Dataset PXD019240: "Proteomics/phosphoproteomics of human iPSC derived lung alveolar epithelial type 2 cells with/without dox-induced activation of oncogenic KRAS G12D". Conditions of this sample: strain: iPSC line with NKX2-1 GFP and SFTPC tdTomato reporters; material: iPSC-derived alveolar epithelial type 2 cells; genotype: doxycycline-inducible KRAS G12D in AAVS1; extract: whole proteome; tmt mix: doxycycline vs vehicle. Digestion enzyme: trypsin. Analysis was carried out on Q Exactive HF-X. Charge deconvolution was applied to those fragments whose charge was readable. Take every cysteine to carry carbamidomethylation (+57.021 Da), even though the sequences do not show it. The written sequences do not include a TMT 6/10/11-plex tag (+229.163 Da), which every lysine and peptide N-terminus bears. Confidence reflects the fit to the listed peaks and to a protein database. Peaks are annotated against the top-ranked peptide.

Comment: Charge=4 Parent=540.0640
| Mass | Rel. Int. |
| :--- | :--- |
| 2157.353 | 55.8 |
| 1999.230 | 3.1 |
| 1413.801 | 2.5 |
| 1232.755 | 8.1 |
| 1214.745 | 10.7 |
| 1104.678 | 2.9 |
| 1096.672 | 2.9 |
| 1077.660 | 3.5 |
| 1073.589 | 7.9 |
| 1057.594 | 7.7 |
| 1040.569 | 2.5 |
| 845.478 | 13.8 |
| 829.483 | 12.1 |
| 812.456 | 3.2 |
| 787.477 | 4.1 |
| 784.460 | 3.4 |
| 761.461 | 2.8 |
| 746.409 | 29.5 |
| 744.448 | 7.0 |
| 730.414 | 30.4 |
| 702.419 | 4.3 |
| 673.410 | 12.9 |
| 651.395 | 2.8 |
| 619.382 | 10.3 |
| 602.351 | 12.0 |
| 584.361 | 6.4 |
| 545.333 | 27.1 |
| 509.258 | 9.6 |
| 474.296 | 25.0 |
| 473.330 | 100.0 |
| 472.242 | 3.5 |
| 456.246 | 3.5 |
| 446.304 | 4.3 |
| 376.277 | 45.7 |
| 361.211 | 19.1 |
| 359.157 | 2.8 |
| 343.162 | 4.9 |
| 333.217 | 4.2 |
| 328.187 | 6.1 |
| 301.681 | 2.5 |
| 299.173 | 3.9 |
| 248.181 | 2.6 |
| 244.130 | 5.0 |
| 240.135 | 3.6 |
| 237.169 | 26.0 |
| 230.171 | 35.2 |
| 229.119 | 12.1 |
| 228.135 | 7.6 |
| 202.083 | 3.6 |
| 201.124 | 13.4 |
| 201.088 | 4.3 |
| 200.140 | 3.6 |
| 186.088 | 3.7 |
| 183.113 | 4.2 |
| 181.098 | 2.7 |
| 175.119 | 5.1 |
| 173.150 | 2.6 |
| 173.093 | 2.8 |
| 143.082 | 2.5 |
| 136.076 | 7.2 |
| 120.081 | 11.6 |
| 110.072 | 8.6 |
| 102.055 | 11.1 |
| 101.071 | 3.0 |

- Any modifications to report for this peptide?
  No reportable modification.

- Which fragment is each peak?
  m/z 376.277: y1
m/z 473.330: y2
m/z 237.169: y2^2
m/z 673.410: y4
m/z 744.448: y5
m/z 361.211: b1
m/z 474.296: b2
m/z 545.333: b3
m/z 1073.589: b8
m/z 1413.801: b11
m/z 584.361: y3-18
m/z 333.217: a1
m/z 446.304: a2
m/z 143.082: internal AA
m/z 173.093: internal AE-28
m/z 200.140: internal QV-28
m/z 201.088: internal AE
m/z 201.124: internal DI-28
m/z 228.135: internal QV
m/z 229.119: internal DI
m/z 299.173: internal NLA
m/z 328.187: internal VDI
m/z 343.162: internal DIN
m/z 456.246: internal DINL
m/z 101.071: imm Q
m/z 102.055: imm E
m/z 230.171: cleaved tag

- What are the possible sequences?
  1) MIASQVVDINLAAEPK 95%

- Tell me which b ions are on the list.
  b1, b2, b3, b8 and b11.

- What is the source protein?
  Heterogeneous nuclear ribonucleoprotein C-like 1 (HNRNPCL1, O60812), residues 74 to 89; number of other genes with the same peptide: 1.